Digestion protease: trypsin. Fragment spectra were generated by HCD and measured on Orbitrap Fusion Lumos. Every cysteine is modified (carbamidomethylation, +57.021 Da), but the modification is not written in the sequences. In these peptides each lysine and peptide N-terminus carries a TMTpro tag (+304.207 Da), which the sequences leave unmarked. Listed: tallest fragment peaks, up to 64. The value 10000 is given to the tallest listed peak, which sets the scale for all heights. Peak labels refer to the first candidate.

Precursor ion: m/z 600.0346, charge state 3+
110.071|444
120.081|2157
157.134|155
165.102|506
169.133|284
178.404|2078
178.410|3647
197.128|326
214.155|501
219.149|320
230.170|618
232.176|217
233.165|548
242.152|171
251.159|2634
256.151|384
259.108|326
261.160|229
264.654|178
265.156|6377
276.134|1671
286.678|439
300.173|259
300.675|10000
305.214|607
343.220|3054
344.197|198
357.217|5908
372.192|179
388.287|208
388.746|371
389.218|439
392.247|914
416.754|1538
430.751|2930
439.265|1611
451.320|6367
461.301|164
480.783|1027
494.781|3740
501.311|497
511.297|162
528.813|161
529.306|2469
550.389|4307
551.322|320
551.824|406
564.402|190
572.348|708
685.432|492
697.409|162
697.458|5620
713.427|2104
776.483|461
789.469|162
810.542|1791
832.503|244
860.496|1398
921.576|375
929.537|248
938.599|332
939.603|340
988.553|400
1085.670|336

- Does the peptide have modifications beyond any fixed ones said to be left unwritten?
  None to report.

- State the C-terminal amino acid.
  Lysine, written K.

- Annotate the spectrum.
  - y1 +K, 451.320
- y2 +V, 550.389
- y3 +F, 697.458
- y4 +I, 810.542
- y5 +Q, 938.599
- y6 +F, 1085.670
- b1 +S, 392.247
- b2 +H, 529.306
- b2^2+, 265.156
- b3^2+ +A, 300.675
- b4 +I, 713.427
- b4^2+, 357.217
- b5 +F, 860.496
- b5^2+, 430.751
- b6 +Q, 988.553
- b6^2+, 494.781
- b7^2+ +I, 551.322
- y5-NH3, 921.576
- b2-H2O, 511.297
- b2-H2O^2+, 256.151
- a2, 501.311
- a3, 572.348
- a4, 685.432
- a5, 832.503
- int QI-CO, 214.155
- int IF-CO, 233.165
- int QI, 242.152
- int IF, 261.160
- int FQ, 276.134
- int IFQ, 389.218
- immonium H, 110.071
- immonium F, 120.081
- whole tag, 305.214
- b7^2+ 13C, 551.824
- y5 13C, 939.603

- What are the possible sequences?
  SHAIFQIFVK
Estimated probability: 99%